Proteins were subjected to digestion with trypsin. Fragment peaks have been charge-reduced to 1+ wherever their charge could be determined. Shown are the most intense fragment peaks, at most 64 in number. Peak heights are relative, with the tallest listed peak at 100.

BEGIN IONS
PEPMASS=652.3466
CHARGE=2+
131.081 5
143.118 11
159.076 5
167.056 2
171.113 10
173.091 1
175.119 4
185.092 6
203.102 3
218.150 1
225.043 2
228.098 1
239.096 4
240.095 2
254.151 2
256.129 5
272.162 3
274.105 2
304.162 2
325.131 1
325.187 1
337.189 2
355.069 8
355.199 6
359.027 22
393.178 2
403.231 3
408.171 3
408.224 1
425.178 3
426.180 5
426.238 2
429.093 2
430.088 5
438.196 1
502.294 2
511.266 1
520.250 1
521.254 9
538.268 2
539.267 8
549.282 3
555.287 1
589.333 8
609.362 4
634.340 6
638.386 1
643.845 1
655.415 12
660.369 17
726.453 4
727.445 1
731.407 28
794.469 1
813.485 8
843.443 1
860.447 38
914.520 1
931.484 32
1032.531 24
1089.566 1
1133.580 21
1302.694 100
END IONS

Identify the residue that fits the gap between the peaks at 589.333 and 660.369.
The step is 71.036; alanine (A) has residue mass 71.037 and matches it.

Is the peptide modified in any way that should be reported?
Negative.

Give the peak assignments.
860.447 y8, 931.484 y9, 731.407 y7, 1032.531 y10, 1133.580 y11, 660.369 y6, 143.118 a2, 171.113 b2, 589.333 y5, 355.199 b4-H2O, 185.092 internal TT-H2O, 131.081 internal AS-CO, 159.076 internal AS, 175.119 y1, 203.102 internal TT, 272.162 b3, 403.231 y3, 254.151 b3-H2O, 502.294 y4, 426.238 b5-H2O, 304.162 y2, 173.091 internal TA

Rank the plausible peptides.
AVTTAEAASVVER (0.99)

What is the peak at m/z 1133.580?
What appears at m/z 1133.580 is y11, namely the last 11 residues (TTAEAASVVER), charge 1+.

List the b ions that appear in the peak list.
b2 and b3.

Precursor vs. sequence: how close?
Calculated m/z 652.3462 implies an error of +0.5 ppm.